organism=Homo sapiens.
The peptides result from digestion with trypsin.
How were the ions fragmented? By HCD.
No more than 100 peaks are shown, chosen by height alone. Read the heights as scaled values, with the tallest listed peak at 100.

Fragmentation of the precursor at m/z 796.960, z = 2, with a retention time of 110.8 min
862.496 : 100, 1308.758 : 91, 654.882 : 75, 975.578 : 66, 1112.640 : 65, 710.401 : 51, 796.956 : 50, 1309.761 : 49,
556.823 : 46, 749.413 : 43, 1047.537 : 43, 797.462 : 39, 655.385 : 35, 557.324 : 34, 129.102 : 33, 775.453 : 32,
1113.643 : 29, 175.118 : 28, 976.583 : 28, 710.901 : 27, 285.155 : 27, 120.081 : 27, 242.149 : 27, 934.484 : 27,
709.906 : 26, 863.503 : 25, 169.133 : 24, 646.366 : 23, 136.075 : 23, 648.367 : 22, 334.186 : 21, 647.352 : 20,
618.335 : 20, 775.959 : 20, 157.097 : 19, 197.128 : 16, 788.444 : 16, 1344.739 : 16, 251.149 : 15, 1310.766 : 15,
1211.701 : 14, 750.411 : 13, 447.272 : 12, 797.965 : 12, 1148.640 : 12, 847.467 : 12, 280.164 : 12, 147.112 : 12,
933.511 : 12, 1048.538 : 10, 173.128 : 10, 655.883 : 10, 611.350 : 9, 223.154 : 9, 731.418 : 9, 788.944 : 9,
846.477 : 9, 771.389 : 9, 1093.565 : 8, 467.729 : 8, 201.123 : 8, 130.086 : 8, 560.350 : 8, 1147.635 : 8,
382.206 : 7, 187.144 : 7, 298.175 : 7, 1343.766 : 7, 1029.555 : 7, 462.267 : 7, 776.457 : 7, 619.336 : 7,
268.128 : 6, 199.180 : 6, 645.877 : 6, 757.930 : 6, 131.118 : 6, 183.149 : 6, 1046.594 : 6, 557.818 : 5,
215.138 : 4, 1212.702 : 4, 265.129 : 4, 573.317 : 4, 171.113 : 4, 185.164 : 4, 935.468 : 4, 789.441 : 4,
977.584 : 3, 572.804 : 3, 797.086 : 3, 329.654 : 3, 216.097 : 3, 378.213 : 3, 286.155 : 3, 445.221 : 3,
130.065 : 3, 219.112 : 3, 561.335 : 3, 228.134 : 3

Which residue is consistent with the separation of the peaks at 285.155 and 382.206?
The spacing of 97.051 matches proline (P), whose residue mass is 97.053.

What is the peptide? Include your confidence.
1) [+43.0058]-IQPVHILTSVSSLR 0.99

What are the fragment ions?
129.102 [a_1+]; 157.097 [b_1+]; 169.133 [int. PV-CO]; 173.128 [int. SL-CO]; 175.118 [y_1+]; 187.144 [int. LT-CO]; 197.128 [int. PV]; 201.123 [int. SL]; 215.138 [int. LT]; 223.154 [int. HI-CO]; 251.149 [int. HI]; 268.128 [b_2-NH3+]; 285.155 [b_2+]; 334.186 [int. PVH]; 382.206 [b_3+]; 447.272 [int. PVHI]; 462.267 [y_4+]; 556.823 [y_10++]; 557.324 [y_10++ M+1]; 557.818 [b_10-NH3++]; 560.350 [int. PVHIL]; 561.335 [y_5+]; 618.335 [b_5+]; 619.336 [b_5+ M+1]; 645.877 [y_12-H2O++]; 646.366 [y_12-NH3++]; 648.367 [y_6+]; 654.882 [y_12++]; 655.385 [y_12++ M+1]; 655.883 [y_12++ M+2]; 709.906 [b_13++]; 710.401 [y_13-NH3++]; 710.901 [y_13-NH3++ M+1]; 731.418 [b_6+]; 749.413 [y_7+]; 750.411 [y_7+ M+1]; 788.444 [precursor-NH3++]; 788.944 [precursor-NH3++ M+1]; 789.441 [precursor-NH3++ M+2]; 796.956 [precursor++]; 797.462 [precursor++ M+1]; 797.965 [precursor++ M+2]; 862.496 [y_8+]; 863.503 [y_8+ M+1]; 975.578 [y_9+]; 976.583 [y_9+ M+1]; 977.584 [y_9+ M+2]; 1112.640 [y_10+]; 1113.643 [y_10+ M+1]; 1211.701 [y_11+]; 1212.702 [y_11+ M+1]; 1308.758 [y_12+]; 1309.761 [y_12+ M+1]; 1310.766 [y_12+ M+2]

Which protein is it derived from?
Histone-lysine N-methyltransferase EZH2 (EZH2, Q15910), residues 65 to 78.

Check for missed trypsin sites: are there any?
None.

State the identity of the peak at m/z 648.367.
m/z 648.367 is labelled y_6+, which refers to the last 6 residues (SVSSLR), charge 1+.